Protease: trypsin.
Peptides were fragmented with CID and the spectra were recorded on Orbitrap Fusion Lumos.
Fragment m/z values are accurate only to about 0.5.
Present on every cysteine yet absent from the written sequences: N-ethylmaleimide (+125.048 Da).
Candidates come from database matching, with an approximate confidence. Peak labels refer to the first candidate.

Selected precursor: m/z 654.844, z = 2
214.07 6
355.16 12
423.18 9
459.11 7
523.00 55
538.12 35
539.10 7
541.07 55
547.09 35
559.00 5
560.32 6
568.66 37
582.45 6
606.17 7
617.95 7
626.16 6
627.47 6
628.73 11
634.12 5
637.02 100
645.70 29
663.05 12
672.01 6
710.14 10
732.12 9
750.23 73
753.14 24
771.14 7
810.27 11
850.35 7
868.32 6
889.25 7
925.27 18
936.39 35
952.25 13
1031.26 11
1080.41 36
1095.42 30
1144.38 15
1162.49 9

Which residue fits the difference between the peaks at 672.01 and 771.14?
The step is 99.13; valine (V) has residue mass 99.07 and matches it.

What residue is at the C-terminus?
K = lysine.

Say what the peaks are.
y3	423.18
y4	538.12
y5	637.02
y6	750.23
y7	936.39
y9	1080.41
b5	559.00
b6	672.01
b7	771.14
b10	1162.49
b4-18	355.16
b7-18	753.14
b8-18	868.32
b9-18	1031.26
b10-18	1144.38
b5-18 or y9^2	541.07
parent-18^2	645.70
y4 13C	539.10

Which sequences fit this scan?
EVGSWIVDYIK (99%)

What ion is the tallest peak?
The m/z 637.02 peak is y5, meaning the last 5 residues (VDYIK), charge 1+.

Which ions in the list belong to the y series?
y3, y4, y5, y6, y7 and y9.

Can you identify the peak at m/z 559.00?
What appears at m/z 559.00 is b5, namely the first 5 residues (EVGSW), charge 1+.

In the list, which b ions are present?
b5, b6, b7 and b10.